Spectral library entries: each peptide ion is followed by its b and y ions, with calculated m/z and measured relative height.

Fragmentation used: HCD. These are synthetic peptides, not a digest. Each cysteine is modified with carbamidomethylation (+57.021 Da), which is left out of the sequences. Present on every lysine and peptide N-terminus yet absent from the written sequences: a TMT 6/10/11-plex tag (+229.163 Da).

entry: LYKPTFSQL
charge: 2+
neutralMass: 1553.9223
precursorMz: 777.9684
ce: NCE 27
moz: [260.160, 343.254, 347.193, 480.818, 494.261, 506.318, 531.342, 604.876, 648.392, 692.361, 712.421, 863.576, 1049.619, 1061.676, 1212.683, 1295.776]
rel_int: [6, 34, 4, 1, 2, 12, 16, 42, 36, 23, 100, 20, 6, 2, 9, 3]
annotation: ["y2", "b1", "y3", "b4 2+", "y4", "b2", "b5 2+", "b6 2+", "b7 2+", "y6", "b8 2+", "b3", "y7", "b5", "y8", "b7"]

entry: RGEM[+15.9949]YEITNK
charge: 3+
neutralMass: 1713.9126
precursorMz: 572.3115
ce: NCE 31
moz: [193.639, 222.150, 245.663, 286.671, 296.187, 352.729, 360.189, 376.276, 386.271, 441.721, 490.319, 506.242, 562.784, 591.366, 613.308, 670.329, 704.450, 719.371, 833.493, 882.434, 996.556, 1011.477, 1124.561, 1143.592]
rel_int: [2, 2, 2, 10, 9, 3, 9, 23, 1, 6, 50, 77, 38, 100, 15, 6, 40, 2, 9, 2, 5, 11, 4, 1]
annotation: ["b1 2+", "b2 2+", "y2 2+", "b3 2+", "y3 2+", "y4 2+", "b4 2+", "y1", "b1", "b5 2+", "y2", "b6 2+", "b7 2+", "y3", "b8 2+", "b9 2+", "y4", "b4", "y5", "b5", "y6", "b6", "b7", "y7"]

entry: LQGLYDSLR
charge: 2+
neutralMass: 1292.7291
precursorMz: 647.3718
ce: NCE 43
moz: [175.119, 288.203, 343.254, 375.235, 471.313, 490.262, 528.334, 641.418, 653.325, 766.409, 804.482, 823.431, 919.509, 951.489, 1006.541]
rel_int: [70, 9, 33, 100, 23, 6, 40, 40, 4, 2, 9, 13, 34, 12, 10]
annotation: ["y1", "y2", "b1", "y3", "b2", "y4", "b3", "b4", "y5", "y6", "b5", "y7", "b6", "y8", "b7"]

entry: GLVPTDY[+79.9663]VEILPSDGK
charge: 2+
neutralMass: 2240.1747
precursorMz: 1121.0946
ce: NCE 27
moz: [287.192, 376.276, 400.276, 433.297, 499.344, 548.324, 635.356, 697.445, 732.409, 812.472, 845.493, 871.926, 958.577, 1055.501, 1087.620, 1154.570, 1186.688, 1283.612, 1396.696, 1429.718, 1509.780, 1645.792, 1742.845, 1808.892, 1841.914]
rel_int: [3, 10, 19, 53, 100, 3, 2, 2, 58, 20, 18, 3, 6, 3, 5, 3, 2, 4, 12, 8, 21, 1, 24, 10, 2]
annotation: ["b1", "y1", "b2", "y2", "b3", "y3", "y4", "b5", "y5", "b6", "y6", "y13 2+", "y7", "b7", "y8", "b8", "y9", "b9", "b10", "y10", "b11", "y12", "y13", "b14", "y14"]

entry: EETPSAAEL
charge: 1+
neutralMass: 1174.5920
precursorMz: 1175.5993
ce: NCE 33
moz: [359.213, 488.255, 587.304, 589.303, 686.356, 688.351, 773.388, 844.425, 915.462, 1044.505]
rel_int: [30, 73, 18, 100, 4, 2, 30, 44, 34, 36]
annotation: ["b1", "b2", "y6", "b3", "b4", "y7", "b5", "b6", "b7", "b8"]

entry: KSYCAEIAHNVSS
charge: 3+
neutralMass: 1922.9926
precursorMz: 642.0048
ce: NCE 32
moz: [193.082, 294.218, 337.734, 419.265, 499.281, 534.799, 543.252, 599.321, 655.863, 691.381, 759.911, 1381.755]
rel_int: [5, 2, 2, 3, 5, 7, 3, 57, 45, 100, 7, 2]
annotation: ["y2", "b1 2+", "b2 2+", "b3 2+", "b4 2+", "b5 2+", "y5", "b6 2+", "b7 2+", "b8 2+", "b9 2+", "b8"]

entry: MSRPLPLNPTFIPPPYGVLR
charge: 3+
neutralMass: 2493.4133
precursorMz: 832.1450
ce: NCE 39
moz: [175.119, 288.203, 352.708, 361.211, 401.235, 444.293, 449.761, 456.270, 512.812, 569.834, 604.344, 607.356, 618.360, 668.884, 704.409, 742.418, 798.960, 801.462, 898.515, 1011.599, 1024.617, 1138.660, 1158.667, 1259.715, 1356.767, 1483.829]
rel_int: [10, 4, 4, 2, 23, 3, 15, 5, 5, 26, 4, 2, 14, 47, 18, 41, 19, 25, 100, 13, 2, 12, 8, 3, 8, 3]
annotation: ["y1", "y2", "y6 2+", "b1", "y7 2+", "y4", "y8 2+", "b6 2+", "b7 2+", "b8 2+", "b3", "y5", "b9 2+", "b10 2+", "y6", "b11 2+", "b12 2+", "y7", "y8", "y9", "b7", "b8", "y10", "y11", "y12", "b11"]

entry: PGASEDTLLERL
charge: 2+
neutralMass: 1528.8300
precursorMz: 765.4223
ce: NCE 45
moz: [132.102, 288.203, 327.223, 384.244, 417.246, 455.282, 530.330, 542.314, 671.356, 744.461, 786.383, 887.431, 1000.515, 1242.641]
rel_int: [9, 66, 6, 49, 27, 64, 36, 32, 14, 46, 100, 37, 14, 12]
annotation: ["y1", "y2", "b1", "b2", "y3", "b3", "y4", "b4", "b5", "y6", "b6", "b7", "b8", "b10"]

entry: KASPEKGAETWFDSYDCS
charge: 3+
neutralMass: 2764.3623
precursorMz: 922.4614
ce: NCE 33
moz: [106.050, 266.081, 294.218, 373.252, 381.107, 486.300, 587.428, 658.465, 664.929, 693.440, 728.958, 793.479, 844.003, 937.043, 1010.577, 1068.091, 1111.607, 1193.138, 1250.652]
rel_int: [5, 98, 12, 24, 25, 14, 29, 12, 29, 15, 14, 95, 86, 53, 39, 100, 51, 22, 53]
annotation: ["y1", "y2", "b1 2+", "b3 2+", "y3", "b5 2+", "b1", "b2", "b6 2+", "b7 2+", "b8 2+", "b9 2+", "b10 2+", "b11 2+", "b12 2+", "b13 2+", "b14 2+", "b15 2+", "b16 2+"]

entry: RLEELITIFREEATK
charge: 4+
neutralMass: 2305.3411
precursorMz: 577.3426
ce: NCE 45
moz: [193.639, 250.181, 314.703, 376.276, 379.224, 386.271, 435.766, 477.323, 481.777, 492.308, 500.975, 542.832, 548.361, 555.311, 599.374, 611.853, 628.398, 662.377, 672.908, 677.403, 718.919, 757.441, 775.461, 806.446, 870.525, 880.001, 961.046, 983.609, 1084.656]
rel_int: [23, 4, 44, 60, 100, 9, 53, 38, 4, 49, 4, 50, 38, 17, 10, 17, 11, 54, 4, 19, 21, 40, 8, 22, 26, 9, 4, 7, 15]
annotation: ["b1 2+", "b2 2+", "b3 2+", "y1", "b4 2+", "b1", "b5 2+", "y2", "y6 2+", "b6 2+", "b10 3+", "b7 2+", "y3", "y7 2+", "b8 2+", "y8 2+", "b3", "y9 2+", "b9 2+", "y4", "y10 2+", "b4", "y11 2+", "y5", "b5", "b12 2+", "y14 2+", "b6", "b7"]

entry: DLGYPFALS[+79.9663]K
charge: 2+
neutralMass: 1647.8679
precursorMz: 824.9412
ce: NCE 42
moz: [345.197, 376.276, 458.281, 515.303, 678.366, 775.419, 922.487, 993.524]
rel_int: [84, 28, 30, 100, 66, 10, 12, 8]
annotation: ["b1", "y1", "b2", "b3", "b4", "b5", "b6", "b7"]